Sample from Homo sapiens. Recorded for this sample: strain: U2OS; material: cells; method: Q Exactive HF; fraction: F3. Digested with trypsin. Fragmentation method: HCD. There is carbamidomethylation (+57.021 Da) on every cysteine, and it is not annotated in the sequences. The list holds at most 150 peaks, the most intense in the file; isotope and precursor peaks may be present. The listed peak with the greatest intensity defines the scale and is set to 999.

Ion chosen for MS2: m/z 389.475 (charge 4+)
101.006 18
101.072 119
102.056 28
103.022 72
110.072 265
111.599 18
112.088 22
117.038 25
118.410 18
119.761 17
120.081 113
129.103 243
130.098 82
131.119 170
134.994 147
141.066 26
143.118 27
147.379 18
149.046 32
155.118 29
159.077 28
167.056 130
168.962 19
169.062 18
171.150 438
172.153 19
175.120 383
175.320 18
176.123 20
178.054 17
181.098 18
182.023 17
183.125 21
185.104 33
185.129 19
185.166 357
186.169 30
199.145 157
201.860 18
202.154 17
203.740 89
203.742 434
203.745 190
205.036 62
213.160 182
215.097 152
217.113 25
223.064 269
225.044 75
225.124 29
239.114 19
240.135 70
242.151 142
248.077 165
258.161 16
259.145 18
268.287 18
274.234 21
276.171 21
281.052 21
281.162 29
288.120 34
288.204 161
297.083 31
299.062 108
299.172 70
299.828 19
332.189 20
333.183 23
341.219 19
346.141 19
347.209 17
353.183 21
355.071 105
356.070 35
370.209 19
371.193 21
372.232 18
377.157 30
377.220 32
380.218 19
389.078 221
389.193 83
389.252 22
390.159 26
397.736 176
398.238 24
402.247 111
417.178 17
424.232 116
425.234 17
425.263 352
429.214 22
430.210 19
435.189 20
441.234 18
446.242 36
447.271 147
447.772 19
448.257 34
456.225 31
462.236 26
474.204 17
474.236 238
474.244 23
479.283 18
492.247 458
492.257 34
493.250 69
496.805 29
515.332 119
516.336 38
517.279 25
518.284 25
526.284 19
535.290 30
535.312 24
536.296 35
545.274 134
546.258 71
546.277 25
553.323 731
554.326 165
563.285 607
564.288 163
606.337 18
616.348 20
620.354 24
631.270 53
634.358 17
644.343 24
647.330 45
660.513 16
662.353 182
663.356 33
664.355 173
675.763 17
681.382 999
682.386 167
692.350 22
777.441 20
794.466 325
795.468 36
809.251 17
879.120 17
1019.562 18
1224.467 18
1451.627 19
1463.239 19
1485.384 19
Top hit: KFTN[+0.9840]AVVLQQHIR
Estimated probability: 99%
Modifications: deamidation on N4 | Monoisotopic mass: 1553.8678 Da | Matched intensity: 62% | Bonds covered: 11 of 12 | Measured neutral mass: 1553.871 Da | Stretches of unproven order: K1-F2
Identified fragments: 101.072 (imm(Q)), 110.072 (imm(H)), 112.088 (imm(R-NH3)), 120.081 (imm(F)), 171.150 (int VV-CO), 172.153 (int VV-CO iso1), 175.120 (y1), 176.123 (y1 iso1), 185.166 (int VL-CO), 186.169 (int VL-CO iso1), 199.145 (int VV), 213.160 (int VL), 242.151 (int LQ), 258.161 (b2-H2O), 259.145 (b2-NH3), 276.171 (b2), 288.120 (int TN[+0.9840]A), 288.204 (y2), 341.219 (int VLQ), 370.209 (int LQQ), 377.220 (b3), 397.736 (y6²⁺), 398.238 (y6²⁺ iso1), 425.263 (y3), 435.189 (int FTN[+0.9840]A), 447.271 (y7²⁺), 447.772 (y7²⁺ iso1), 474.236 (b4-H2O), 492.247 (b4), 493.250 (b4 iso1), 496.805 (y8²⁺), 535.290 (a5), 535.312 (y4-H2O), 536.296 (y4-NH3), 545.274 (b5-H2O), 546.258 (b5-NH3), 546.277 (b5-H2O iso1), 553.323 (y4), 554.326 (y4 iso1), 563.285 (b5), 564.288 (b5 iso1), 634.358 (a6), 644.343 (b6-H2O), 662.353 (b6), 663.356 (b6 iso1), 664.355 (y5-NH3), 681.382 (y5), 682.386 (y5 iso1), 777.441 (y6-NH3), 794.466 (y6), 795.468 (y6 iso1)